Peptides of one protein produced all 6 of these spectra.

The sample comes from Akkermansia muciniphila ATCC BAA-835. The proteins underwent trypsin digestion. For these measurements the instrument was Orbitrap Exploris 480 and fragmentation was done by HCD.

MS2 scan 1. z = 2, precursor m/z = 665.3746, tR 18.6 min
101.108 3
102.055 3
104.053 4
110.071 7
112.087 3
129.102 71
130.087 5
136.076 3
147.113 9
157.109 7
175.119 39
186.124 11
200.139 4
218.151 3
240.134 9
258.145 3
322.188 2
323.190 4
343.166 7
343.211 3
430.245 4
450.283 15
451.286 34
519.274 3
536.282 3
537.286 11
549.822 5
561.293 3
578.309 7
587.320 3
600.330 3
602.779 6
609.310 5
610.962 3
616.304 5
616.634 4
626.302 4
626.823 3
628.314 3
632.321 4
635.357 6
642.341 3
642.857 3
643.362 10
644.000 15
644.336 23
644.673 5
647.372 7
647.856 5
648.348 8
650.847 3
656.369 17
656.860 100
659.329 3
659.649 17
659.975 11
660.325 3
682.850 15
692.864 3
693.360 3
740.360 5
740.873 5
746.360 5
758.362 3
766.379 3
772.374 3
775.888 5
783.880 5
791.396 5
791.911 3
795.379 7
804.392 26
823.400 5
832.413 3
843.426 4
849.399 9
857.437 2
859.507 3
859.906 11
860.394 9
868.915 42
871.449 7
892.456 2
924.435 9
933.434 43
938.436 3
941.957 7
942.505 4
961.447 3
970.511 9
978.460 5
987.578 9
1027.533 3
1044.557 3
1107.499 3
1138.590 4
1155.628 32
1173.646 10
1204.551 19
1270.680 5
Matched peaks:
m/z 175.119: y1
m/z 859.507: y7
m/z 987.578: y9
m/z 1173.646: y11
m/z 587.320: y11^2
m/z 343.166: b3
m/z 758.362: b7
m/z 871.449: b8
m/z 970.511: b9
m/z 1027.533: b10
m/z 1155.628: b11
m/z 578.309: b11^2
m/z 157.109: y1-H2O
m/z 343.211: y3-NH3
m/z 740.360: b7-H2O
m/z 1138.590: b11-NH3
m/z 656.369: prec-H2O^2
m/z 656.860: prec-NH3^2
m/z 101.108: imm K
m/z 102.055: imm E
m/z 112.087: imm R-NH3
Peptide matches:
  RGEGAWTLVGKR - 0.99
Probably mixed in: IGKMYAKPETMNAGDLEK (3+), giving y1 147.113, b4 430.245, y6 632.321, y9 978.460, y10 1107.499, y11 1204.551

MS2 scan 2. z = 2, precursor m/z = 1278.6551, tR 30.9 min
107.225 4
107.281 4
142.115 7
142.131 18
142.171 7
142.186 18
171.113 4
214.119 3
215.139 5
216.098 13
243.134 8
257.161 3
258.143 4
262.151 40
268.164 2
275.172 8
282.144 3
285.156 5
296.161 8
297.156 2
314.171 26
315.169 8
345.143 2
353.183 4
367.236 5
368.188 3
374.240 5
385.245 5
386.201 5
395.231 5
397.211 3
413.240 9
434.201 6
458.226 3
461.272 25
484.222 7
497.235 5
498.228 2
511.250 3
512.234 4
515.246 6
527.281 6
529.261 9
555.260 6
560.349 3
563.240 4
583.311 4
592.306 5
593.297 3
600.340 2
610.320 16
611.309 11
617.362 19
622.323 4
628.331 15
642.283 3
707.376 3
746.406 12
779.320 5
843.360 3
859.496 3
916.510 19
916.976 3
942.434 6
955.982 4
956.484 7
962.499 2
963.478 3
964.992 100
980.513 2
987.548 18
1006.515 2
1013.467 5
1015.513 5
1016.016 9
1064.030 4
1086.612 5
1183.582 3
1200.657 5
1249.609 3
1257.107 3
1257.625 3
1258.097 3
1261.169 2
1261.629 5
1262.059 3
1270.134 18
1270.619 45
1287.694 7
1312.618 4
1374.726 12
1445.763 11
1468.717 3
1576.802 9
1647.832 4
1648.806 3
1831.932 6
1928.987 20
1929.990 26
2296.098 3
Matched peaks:
m/z 275.172: y2
m/z 374.240: y3
m/z 461.272: y4
m/z 617.362: y6
m/z 746.406: y7
m/z 859.496: y8
m/z 916.510: y9
m/z 987.548: y10
m/z 1086.612: y11
m/z 1200.657: y12
m/z 1287.694: y13
m/z 1374.726: y14
m/z 1445.763: y15
m/z 1576.802: y16
m/z 1647.832: y17
m/z 1831.932: y19
m/z 1928.987: y20
m/z 964.992: y20^2
m/z 1015.513: y21^2
m/z 243.134: b2
m/z 314.171: b3
m/z 413.240: b4
m/z 527.281: b5
m/z 628.331: b6
m/z 980.513: b10
m/z 257.161: y2-H2O
m/z 258.143: y2-NH3
m/z 600.340: y6-NH3
m/z 955.982: y20-H2O^2
m/z 956.484: y20-NH3^2
m/z 1006.515: y21-H2O^2
m/z 1064.030: y22-NH3^2
m/z 296.161: b3-H2O
m/z 395.231: b4-H2O
m/z 610.320: b6-H2O
m/z 611.309: b6-NH3
m/z 707.376: b7-H2O
m/z 962.499: b10-H2O
m/z 963.478: b10-NH3
m/z 215.139: a2
m/z 385.245: a4
m/z 1270.134: prec-NH3^2
m/z 171.113: int(AV)
m/z 214.119: int(VN)
m/z 216.098: int(NT)
m/z 282.144: int(PPS)
m/z 285.156: int(AVN)
m/z 297.156: int(VNT-H2O)
m/z 315.169: int(VNT)
m/z 353.183: int(PPSA)
m/z 386.201: int(AVNT)
m/z 484.222: int(PPSAM)
m/z 555.260: int(PPSAMA)
m/z 1016.016: y21^2 13C
m/z 1929.990: y20 13C
Peptide matches:
  EIAVNTPPSAMASSNVAGLEGVSVQK - 0.99

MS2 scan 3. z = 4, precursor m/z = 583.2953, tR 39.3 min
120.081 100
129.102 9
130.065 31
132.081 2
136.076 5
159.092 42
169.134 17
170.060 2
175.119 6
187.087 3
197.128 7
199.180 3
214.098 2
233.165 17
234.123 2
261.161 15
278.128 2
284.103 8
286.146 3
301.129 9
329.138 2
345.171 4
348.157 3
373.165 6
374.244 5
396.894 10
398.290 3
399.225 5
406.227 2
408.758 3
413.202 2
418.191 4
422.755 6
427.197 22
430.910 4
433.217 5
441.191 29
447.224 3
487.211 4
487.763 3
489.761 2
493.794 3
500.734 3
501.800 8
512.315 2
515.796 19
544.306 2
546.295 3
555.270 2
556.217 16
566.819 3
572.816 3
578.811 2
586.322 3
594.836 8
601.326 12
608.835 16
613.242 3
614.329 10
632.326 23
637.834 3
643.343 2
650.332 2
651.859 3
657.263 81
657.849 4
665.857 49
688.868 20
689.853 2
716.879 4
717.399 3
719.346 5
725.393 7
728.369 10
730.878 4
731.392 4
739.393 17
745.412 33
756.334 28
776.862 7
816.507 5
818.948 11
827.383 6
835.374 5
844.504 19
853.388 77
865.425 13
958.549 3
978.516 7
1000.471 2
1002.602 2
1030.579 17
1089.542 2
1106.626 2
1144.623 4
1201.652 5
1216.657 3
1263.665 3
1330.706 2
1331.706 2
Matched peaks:
m/z 175.119: y1
m/z 278.128: y2
m/z 441.191: y3
m/z 556.217: y4
m/z 657.263: y5
m/z 329.138: y5^2
m/z 756.334: y6
m/z 853.388: y7
m/z 427.197: y7^2
m/z 500.734: y8^2
m/z 398.290: b3
m/z 844.504: b7
m/z 422.755: b7^2
m/z 1030.579: b8
m/z 515.796: b8^2
m/z 1216.657: b9
m/z 608.835: b9^2
m/z 406.227: b9^3
m/z 1330.706: b10
m/z 665.857: b10^2
m/z 739.393: b11^2
m/z 719.346: b17^3
m/z 835.374: y7-H2O
m/z 418.191: y7-H2O^2
m/z 730.878: b11-NH3^2
m/z 816.507: a7
m/z 169.134: int(PV-CO)
m/z 197.128: int(PV)
m/z 301.129: int(WN)
m/z 345.171: int(WW-CO)
m/z 348.157: int(PSY)
m/z 373.165: int(WW)
m/z 413.202: int(PVTD)
m/z 447.224: int(PSYV)
m/z 487.211: int(WWN)
m/z 120.081: imm F
m/z 136.076: imm Y
m/z 159.092: imm W
m/z 1331.706: b10 13C
Peptide matches:
  IKRPSYVWWNFPVTDYCR - 0.99
Probably mixed in: IFLIGDIIHNPEVNR (3+), giving b2 261.161, b3 374.244, y5 614.329, y6 728.369, y7 865.425, y8 978.516

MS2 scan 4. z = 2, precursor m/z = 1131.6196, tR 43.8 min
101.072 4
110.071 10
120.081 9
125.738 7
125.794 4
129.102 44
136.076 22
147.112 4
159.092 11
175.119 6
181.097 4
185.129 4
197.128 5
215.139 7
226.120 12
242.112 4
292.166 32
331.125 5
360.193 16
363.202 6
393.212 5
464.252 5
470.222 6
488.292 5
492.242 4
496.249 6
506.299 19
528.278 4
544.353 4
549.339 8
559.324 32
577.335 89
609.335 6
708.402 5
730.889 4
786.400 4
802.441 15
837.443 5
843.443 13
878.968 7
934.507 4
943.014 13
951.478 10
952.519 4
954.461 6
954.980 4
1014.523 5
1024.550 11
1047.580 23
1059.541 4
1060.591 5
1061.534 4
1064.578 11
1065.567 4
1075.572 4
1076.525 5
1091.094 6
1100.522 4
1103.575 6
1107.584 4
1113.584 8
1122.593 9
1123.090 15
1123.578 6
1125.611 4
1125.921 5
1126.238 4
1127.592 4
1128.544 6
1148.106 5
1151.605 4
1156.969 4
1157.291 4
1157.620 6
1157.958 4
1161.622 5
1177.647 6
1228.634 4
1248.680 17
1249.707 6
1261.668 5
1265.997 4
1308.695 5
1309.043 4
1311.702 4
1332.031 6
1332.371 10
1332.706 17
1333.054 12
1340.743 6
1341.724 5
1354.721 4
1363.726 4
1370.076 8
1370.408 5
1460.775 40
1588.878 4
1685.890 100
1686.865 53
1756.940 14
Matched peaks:
m/z 175.119: y1
m/z 496.249: y4
m/z 609.335: y5
m/z 708.402: y6
m/z 837.443: y7
m/z 951.478: y8
m/z 1064.578: y9
m/z 1177.647: y10
m/z 1248.680: y11
m/z 1363.726: y12
m/z 1460.775: y13
m/z 730.889: y13^2
m/z 1685.890: y15
m/z 843.443: y15^2
m/z 1756.940: y16
m/z 878.968: y16^2
m/z 943.014: y17^2
m/z 1024.550: y18^2
m/z 215.139: b2
m/z 506.299: b4
m/z 577.335: b5
m/z 802.441: b7
m/z 1014.523: b9
m/z 786.400: y14-NH3^2
m/z 934.507: y17-NH3^2
m/z 197.128: b2-H2O
m/z 360.193: b3-H2O
m/z 488.292: b4-H2O
m/z 559.324: b5-H2O
m/z 549.339: a5
m/z 1122.593: prec-H2O^2
m/z 1123.090: prec-NH3^2
m/z 185.129: int(AI)
m/z 226.120: int(PQ)
m/z 292.166: int(YK)
m/z 363.202: int(YKA)
m/z 393.212: int(TYK)
m/z 464.252: int(TYKA)
m/z 101.072: imm Q
m/z 120.081: imm F
m/z 136.076: imm Y
Peptide matches:
  LTYKAPQPDAIINEVIFSSR - 0.90

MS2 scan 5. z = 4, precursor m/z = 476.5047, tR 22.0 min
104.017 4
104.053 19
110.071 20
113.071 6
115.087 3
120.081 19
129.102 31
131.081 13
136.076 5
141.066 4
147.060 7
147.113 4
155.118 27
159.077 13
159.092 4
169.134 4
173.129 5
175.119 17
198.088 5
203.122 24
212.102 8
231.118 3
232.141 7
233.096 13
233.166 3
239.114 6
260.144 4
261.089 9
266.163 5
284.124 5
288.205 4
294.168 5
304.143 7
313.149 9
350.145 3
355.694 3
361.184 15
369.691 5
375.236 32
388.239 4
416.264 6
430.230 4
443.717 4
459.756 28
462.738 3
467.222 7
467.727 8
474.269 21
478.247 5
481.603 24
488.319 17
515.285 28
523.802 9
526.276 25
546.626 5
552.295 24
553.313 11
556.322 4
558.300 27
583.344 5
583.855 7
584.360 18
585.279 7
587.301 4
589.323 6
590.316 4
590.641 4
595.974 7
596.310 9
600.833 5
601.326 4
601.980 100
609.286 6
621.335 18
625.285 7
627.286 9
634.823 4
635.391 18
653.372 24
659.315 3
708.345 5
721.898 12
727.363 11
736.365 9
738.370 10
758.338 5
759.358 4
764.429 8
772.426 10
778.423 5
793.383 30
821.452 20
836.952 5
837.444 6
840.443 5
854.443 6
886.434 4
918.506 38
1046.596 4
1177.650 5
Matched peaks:
m/z 175.119: y1
m/z 288.205: y2
m/z 375.236: y3
m/z 488.319: y4
m/z 635.391: y5
m/z 764.429: y6
m/z 821.452: y7
m/z 918.506: y8
m/z 459.756: y8^2
m/z 1046.596: y9
m/z 523.802: y9^2
m/z 1177.650: y10
m/z 589.323: y10^2
m/z 653.372: y11^2
m/z 721.898: y12^2
m/z 481.603: y12^3
m/z 772.426: y13^2
m/z 515.285: y13^3
m/z 836.952: y14^2
m/z 558.300: y14^3
m/z 601.980: y15^3
m/z 231.118: b2
m/z 708.345: b12^2
m/z 203.122: a2
m/z 233.096: int(ME-CO)
m/z 239.114: int(TH)
m/z 260.144: int(KM)
m/z 261.089: int(ME)
m/z 266.163: int(HK)
m/z 284.124: int(PGE)
m/z 388.239: int(KMK)
m/z 104.053: imm M
m/z 110.071: imm H
m/z 120.081: imm F
Peptide matches:
  VMETHKMKPGEFISLR - 0.99
Probably mixed in: GTGDFLEGR (2+), giving b2 159.077, y2 232.141, y3 361.184, y4 474.269, y5 621.335, y6 736.365, y7 793.383

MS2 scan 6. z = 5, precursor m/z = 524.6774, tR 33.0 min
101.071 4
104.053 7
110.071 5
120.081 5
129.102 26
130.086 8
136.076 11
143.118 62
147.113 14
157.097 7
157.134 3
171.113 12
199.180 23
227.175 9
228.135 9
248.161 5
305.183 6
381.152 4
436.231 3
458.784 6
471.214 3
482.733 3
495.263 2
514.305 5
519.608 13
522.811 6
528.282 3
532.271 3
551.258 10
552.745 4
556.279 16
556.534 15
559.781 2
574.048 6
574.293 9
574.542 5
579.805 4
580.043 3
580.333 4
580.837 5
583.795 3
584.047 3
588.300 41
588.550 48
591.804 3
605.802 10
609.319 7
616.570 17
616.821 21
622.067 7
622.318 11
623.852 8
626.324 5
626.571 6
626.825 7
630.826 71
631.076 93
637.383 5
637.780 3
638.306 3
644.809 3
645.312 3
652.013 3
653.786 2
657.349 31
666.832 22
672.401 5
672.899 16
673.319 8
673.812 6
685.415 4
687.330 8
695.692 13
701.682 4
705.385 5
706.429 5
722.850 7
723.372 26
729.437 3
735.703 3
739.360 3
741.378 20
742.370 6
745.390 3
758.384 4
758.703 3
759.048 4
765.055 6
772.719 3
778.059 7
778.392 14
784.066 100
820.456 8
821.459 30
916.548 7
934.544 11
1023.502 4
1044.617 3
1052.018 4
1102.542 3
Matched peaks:
m/z 147.113: y1
m/z 248.161: y2
m/z 305.183: y3
m/z 458.784: y8^2
m/z 1044.617: y9
m/z 522.811: y9^2
m/z 623.852: y11^2
m/z 705.385: y12^2
m/z 657.349: y17^3
m/z 695.692: y18^3
m/z 741.378: y19^3
m/z 765.055: y20^3
m/z 784.066: y21^3
m/z 157.097: b2
m/z 532.271: b11^2
m/z 605.802: b12^2
m/z 687.330: b13^2
m/z 722.850: b14^2
m/z 130.086: y1-NH3
m/z 514.305: y9-NH3^2
m/z 129.102: a2
m/z 228.135: int(GIG)
m/z 381.152: int(GAHD)
m/z 101.071: imm Q
m/z 104.053: imm M
m/z 110.071: imm H
m/z 120.081: imm F
m/z 136.076: imm Y
Peptide matches:
  VGIGAHDERGAFYAMQTLRQLGTK - 0.99

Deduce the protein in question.
Hyalurononglucosaminidase (Amuc_0052, B2ULA9).

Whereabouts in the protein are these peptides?
VGIGAHDERGAFYAMQTLRQLGTK (83-106), IKRPSYVWWNFPVTDYCR (329-346), EIAVNTPPSAMASSNVAGLEGVSVQK (714-739), VMETHKMKPGEFISLR (749-764), RGEGAWTLVGKR (902-913), LTYKAPQPDAIINEVIFSSR (933-952).

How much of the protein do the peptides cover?
Coverage by residue: 116 of 953 (12%).